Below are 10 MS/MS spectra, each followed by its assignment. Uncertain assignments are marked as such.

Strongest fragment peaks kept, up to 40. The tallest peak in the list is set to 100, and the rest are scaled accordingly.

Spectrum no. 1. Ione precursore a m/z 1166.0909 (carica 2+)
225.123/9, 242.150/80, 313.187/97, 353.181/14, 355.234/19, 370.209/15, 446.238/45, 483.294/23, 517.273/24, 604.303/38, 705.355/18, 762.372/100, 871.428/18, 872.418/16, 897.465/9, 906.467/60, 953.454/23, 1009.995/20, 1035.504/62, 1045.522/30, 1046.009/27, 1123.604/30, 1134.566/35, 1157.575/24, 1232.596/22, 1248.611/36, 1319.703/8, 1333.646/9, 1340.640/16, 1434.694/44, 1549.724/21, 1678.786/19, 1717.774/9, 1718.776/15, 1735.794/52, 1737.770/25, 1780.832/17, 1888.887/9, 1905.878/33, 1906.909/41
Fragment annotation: none made
Leading candidate: no reliable match

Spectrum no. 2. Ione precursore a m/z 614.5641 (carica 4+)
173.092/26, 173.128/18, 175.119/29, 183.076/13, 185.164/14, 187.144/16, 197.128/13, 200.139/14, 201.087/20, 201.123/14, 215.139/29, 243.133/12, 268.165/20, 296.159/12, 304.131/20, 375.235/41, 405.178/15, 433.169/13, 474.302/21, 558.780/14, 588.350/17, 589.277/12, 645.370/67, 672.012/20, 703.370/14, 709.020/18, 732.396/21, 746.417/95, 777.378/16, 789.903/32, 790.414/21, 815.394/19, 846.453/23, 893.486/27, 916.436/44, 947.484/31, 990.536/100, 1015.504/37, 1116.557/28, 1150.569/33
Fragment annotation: y9 990.536, y7 746.417, y6 645.370, y3 375.235, y10 1150.569, y13(2+) 789.903, y1 175.119, IE-CO internal 215.139, y8 893.486, a2 173.092, y14(2+) 846.453, y4 474.302, y12(2+) 732.396, b2 201.087, SI-CO internal 173.128, y5 588.350, SI internal 201.123, b2-H2O 183.076, IE internal 243.133, DKK[+57.0215]C[+57.0215] internal 589.277, b3-H2O 296.159
Leading candidate: EAIEGTYIDKK[+57.0215]C[+57.0215]PFTGNVSIR
Posterior probability: 35%
Competing matches: EAIEGTYIDK[+57.0215]KC[+57.0215]PFTGNVSIR, probability 35%; other, probability 30%

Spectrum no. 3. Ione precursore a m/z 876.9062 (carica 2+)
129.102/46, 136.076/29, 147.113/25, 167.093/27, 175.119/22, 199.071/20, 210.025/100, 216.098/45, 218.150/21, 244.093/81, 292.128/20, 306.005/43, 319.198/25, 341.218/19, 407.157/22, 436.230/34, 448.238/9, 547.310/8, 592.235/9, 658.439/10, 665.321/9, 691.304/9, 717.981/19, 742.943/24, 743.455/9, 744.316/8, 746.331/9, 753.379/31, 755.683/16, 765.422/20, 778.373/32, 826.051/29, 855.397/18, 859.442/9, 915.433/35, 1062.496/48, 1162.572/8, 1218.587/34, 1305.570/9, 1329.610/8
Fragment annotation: b2 244.093, y9 1062.496, y1-H2O 129.102, a2 216.098, y8 915.433, y11 1218.587, y7 778.373, imm Y 136.076, y1 147.113, y3 319.198, b3 407.157, y2 218.150, YQ internal 292.128, b11 1305.570, y12-NH3(2+) 665.321, y4 448.238, b6 691.304, b5 592.235, y5 547.310, y12-NH3 1329.610
Leading candidate: [+57.0215]-GEYQGVFHC[+57.0215]AVETAK
Posterior probability: 65%
Competing matches: GE[+57.0215]YQGVFHC[+57.0215]AVETAK, probability 5%; other, probability 30%

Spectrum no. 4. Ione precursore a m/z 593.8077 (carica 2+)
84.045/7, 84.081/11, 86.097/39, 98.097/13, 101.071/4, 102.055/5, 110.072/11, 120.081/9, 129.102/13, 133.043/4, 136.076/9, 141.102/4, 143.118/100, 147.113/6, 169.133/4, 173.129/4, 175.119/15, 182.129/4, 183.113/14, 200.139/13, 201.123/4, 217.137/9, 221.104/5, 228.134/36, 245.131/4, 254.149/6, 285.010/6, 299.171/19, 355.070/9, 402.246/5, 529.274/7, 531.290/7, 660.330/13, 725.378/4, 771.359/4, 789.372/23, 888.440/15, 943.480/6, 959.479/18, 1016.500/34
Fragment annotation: a1 143.118, imm L/I 86.097, b2 228.134, y9 1016.500, y6 789.372, b3 299.171, y8 959.479, y7 888.440, y1 175.119, a2 200.139, y5 660.330, imm E-H2O 84.045, y4 531.290, imm E 102.055, y3 402.246, y6-H2O 771.359
Leading candidate: [+57.0215]-IGAVEEELNR
Posterior probability: 85%
Competing matches: other, probability 15%
Mass error: +1.6 ppm
Explained intensity: 68%
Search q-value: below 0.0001
Protein's organism: Homo sapiens
Residues whose order the peaks leave open: L8-N9

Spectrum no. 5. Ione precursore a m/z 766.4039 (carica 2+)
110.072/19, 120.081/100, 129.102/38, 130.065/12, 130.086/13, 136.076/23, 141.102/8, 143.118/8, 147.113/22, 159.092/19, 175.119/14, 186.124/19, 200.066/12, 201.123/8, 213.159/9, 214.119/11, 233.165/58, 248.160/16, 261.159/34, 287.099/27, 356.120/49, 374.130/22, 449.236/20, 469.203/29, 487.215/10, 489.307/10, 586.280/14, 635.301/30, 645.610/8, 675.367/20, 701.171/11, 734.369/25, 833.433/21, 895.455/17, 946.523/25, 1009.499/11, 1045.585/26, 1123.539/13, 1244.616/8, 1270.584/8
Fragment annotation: b3-H2O 356.120, y1-H2O 129.102, y7 635.301, b4-H2O 469.203, b2 287.099, y11 1045.585, y10 946.523, y8 734.369, b3 374.130, y1 147.113, y9 833.433, y5 449.236, y2-H2O 186.124, b5 586.280, y1-NH3 130.086, b4 487.215
Leading candidate: [+57.0215]-DNSIVIVVGETGSGK
Posterior probability: 65%
Competing matches: D[+57.0215]NSIVIVVGETGSGK, probability 5%; other, probability 30%

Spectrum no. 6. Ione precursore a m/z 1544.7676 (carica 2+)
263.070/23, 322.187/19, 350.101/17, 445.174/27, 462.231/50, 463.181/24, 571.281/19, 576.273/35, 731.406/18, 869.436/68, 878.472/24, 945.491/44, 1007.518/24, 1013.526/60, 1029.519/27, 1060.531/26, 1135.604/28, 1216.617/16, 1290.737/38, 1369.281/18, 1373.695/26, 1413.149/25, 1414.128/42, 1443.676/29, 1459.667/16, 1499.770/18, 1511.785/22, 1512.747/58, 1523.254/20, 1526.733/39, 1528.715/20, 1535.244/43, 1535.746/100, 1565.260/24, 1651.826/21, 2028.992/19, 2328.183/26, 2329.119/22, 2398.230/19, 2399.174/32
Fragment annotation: p-NH3(2+) 1535.746, p-H2O(2+) 1535.244, b5 576.273, y21 2399.174, y10 1135.604, b4-H2O 445.174, y9 1007.518, b4 463.181, y8 878.472, b2 263.070, y14 1651.826, y7 731.406, b3 350.101
Leading candidate: M[+15.9949]DSLLIAGQINTYC[+57.0215]QN[+0.9840]IKEFTAQNLGK as its M+1 isotope
Posterior probability: 50%
Competing matches: M[+15.9949]DSLLIAGQINTYC[+57.0215]Q[+0.9840]NIKEFTAQNLGK as its M+1 isotope, probability 20%; M[+15.9949]DSLLIAGQ[+0.9840]INTYC[+57.0215]QNIKEFTAQNLGK as its M+1 isotope, probability 10%; M[+15.9949]DSLLIAGQIN[+0.9840]TYC[+57.0215]QNIKEFTAQNLGK as its M+1 isotope, probability 5%; other, probability 15%
Protein's organism: Homo sapiens

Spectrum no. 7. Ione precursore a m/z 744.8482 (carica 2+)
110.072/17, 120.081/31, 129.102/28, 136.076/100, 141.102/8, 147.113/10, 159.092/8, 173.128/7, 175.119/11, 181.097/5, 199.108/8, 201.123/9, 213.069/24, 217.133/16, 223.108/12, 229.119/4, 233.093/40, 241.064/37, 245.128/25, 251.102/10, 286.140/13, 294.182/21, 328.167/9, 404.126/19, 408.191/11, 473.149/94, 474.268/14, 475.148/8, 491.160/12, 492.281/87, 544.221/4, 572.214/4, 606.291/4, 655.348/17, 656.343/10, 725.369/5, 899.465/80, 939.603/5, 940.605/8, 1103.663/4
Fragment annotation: imm Y 136.076, b4-H2O 473.149, y4 492.281, y7 899.465, YS-H2O internal 233.093, b2 241.064, imm F 120.081, y1-H2O 129.102, PF internal 245.128, a2 213.069, y2 294.182, b3 404.126, y5 655.348, PF-CO internal 217.133, y4-H2O 474.268, YS-CO internal 223.108, b4 491.160, PFY internal 408.191, y1 147.113, YS internal 251.102, PT internal 199.108, PT-H2O internal 181.097, PFYPT internal 606.291, b5-H2O 572.214
Leading candidate: C[+39.9949]PYSVPFYPTFK
Posterior probability: 75%
Competing matches: other, probability 25%

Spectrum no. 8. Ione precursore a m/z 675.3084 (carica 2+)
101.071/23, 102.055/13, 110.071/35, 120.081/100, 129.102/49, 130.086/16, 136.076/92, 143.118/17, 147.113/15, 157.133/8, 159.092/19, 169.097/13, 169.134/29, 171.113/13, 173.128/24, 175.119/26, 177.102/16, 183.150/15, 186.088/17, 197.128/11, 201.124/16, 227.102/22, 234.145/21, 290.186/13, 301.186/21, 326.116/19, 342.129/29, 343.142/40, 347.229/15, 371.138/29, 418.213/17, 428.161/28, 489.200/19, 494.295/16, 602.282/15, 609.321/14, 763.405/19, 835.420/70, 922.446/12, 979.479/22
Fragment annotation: imm F 120.081, y7 835.420, y1-H2O 129.102, a3 343.142, PED internal 342.129, b3 371.138, b4 428.161, LS-CO internal 173.128, y9 979.479, PE internal 227.102, y2 234.145, PEDF internal 489.200, LG-CO internal 143.118, y7(2+) 418.213, y4 494.295, y1-NH3 130.086, LS internal 201.124, PEDFL internal 602.282, y1 147.113, y3 347.229, y5 609.321, imm E 102.055, LG internal 171.113, y8 922.446
Leading candidate: C[+57.0215]N[-17.0265]LGSPEDFLSK
Posterior probability: 75%
Competing matches: other, probability 25%

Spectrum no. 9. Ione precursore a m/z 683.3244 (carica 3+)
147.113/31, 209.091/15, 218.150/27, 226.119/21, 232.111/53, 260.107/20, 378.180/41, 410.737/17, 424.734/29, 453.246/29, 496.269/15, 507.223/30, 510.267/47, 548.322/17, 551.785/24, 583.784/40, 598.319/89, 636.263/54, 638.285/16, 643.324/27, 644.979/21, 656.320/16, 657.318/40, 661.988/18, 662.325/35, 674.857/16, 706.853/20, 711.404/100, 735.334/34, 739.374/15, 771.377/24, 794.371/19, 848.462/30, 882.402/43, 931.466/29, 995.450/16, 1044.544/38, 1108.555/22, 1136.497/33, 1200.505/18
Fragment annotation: y5 636.263, y7 882.402, y3 378.180, b10(2+) 583.784, b11(2+) 657.318, y6 735.334, y1 147.113, y4 507.223, y2 218.150, b13(2+) 771.377, b2-H2O 226.119, y16(3+) 644.979, b12(2+) 706.853
Leading candidate: DKLAELH[+57.0215]GNMFVEEC[+57.0215]AK
Posterior probability: 15%
Competing matches: DKLAELHGNM[+57.0215]FVEEC[+57.0215]AK, probability 10%; DK[+57.0215]LAELHGNMFVEEC[+57.0215]AK, probability 5%; other, probability 70%

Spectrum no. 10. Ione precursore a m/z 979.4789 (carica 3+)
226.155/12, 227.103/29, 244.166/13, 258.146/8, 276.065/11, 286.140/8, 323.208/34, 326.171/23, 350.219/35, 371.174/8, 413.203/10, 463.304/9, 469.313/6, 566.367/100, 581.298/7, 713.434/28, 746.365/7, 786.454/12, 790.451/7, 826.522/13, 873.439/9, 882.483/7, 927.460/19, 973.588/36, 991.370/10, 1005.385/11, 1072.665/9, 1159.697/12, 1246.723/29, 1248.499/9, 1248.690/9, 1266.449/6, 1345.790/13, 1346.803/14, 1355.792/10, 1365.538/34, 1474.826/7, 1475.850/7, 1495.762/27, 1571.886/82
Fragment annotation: y5 566.367, y14 1571.886, y8 973.588, PPK internal 323.208, b11 1365.538, PE internal 227.103, y11 1246.723, y6 713.434, VPE internal 326.171, y12 isotope 1346.803, y7 826.522, y12 1345.790, y2 244.166, y14(2+) 786.454, y2-H2O 226.155, y10 1159.697, b8 1005.385, b2 276.065, PEVS internal 413.203, y9 1072.665, y13 1474.826, y4 469.313
Leading candidate: DC[+57.0215]GC[+57.0215]KPC[+71.0371]IC[+57.0215]TVPEVSSVFIFPPKPK
Posterior probability: 70%
Competing matches: other, probability 30%

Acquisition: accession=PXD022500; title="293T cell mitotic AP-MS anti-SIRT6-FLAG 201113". Sampled organism(s): Homo sapiens. Sample conditions: strain: HEK293T; material: cells; treatment: paclitaxel (mitotic arrest); time: mitosis; medium: DMEM with 10% fetal bovine serum; extract: anti-FLAG immunoprecipitation, in-gel digest. Proteins were subjected to digestion with trypsin. Spectra were acquired by HCD fragmentation; the instrument was Q Exactive HF.